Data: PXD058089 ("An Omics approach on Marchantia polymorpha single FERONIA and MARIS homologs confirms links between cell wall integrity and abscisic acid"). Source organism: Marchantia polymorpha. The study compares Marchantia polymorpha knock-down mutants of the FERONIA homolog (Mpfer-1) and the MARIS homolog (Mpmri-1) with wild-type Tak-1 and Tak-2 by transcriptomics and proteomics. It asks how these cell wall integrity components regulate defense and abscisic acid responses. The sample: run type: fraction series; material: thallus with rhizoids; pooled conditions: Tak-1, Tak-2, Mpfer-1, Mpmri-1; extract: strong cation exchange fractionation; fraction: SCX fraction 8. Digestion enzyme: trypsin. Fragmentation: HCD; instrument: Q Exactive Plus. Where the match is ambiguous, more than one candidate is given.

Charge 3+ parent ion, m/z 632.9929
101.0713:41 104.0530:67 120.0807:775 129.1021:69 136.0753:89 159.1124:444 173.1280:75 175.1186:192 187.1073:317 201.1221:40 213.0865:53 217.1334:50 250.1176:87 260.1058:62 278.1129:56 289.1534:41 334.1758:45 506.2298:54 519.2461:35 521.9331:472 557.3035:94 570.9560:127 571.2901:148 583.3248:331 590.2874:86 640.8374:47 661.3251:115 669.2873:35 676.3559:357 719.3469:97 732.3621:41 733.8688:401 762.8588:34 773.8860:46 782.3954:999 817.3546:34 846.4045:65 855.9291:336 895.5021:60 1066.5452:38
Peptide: SVFPDAN[Deamidated]NRPIQPLGDR
How sure: 95%
Also possible: none found
Mods: deamidation on N7
Calculated mass: 1895.9490 Da
Precursor error: +4.2 ppm
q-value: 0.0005
Precursor neutral mass: 1895.957 Da
Residues whose order the peaks leave open: S1-V2, N8-R9, P10-Q12, P13-D16
Fragment assignments: 175.1186 = y1 +R | 557.3035 = y5 | 895.5021 = y8 +PIQ | 583.3248 = y10^2+ +NR | 640.8374 = y11^2+ +N[Deamidated] | 676.3559 = y12^2+ +A | 733.8688 = y13^2+ +D | 782.3954 = y14^2+ +P | 521.9331 = y14^3+ | 855.9291 = y15^2+ +F | 570.9560 = y15^3+ | 187.1073 = b2 +SV | 334.1758 = b3 +F | 773.8860 = y14-NH3^2+ | 159.1124 = a2 | 213.0865 = int. PD | 101.0713 = immonium Q | 120.0807 = immonium F | 571.2901 = y15^3+ isotope